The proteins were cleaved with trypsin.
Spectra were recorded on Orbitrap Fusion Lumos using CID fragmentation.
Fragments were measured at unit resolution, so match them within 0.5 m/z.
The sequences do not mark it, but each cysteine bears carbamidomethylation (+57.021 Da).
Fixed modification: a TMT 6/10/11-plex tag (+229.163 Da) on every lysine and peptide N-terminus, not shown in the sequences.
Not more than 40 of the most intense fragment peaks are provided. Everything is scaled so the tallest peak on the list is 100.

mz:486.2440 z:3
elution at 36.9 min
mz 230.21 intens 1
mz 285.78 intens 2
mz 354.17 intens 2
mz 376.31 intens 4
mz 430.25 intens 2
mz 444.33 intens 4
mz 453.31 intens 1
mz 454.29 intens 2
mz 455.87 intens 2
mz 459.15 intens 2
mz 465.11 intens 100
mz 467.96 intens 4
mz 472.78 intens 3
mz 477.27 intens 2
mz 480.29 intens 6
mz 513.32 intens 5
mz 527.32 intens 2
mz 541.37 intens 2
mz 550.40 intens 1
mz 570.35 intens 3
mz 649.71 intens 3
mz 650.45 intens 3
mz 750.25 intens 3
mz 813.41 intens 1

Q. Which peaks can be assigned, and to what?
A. 376.31 (y_1 +K), 513.32 (y_2 +H), 570.35 (y_3 +G), 354.17 (y_4²⁺ +H), 750.25 (b_4), 444.33 (b_5²⁺ +H), 472.78 (b_6²⁺ +G), 480.29 (precursor-H2O³⁺)

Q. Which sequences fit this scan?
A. CACEHGHK
Posterior probability: 98%
Other contenders: -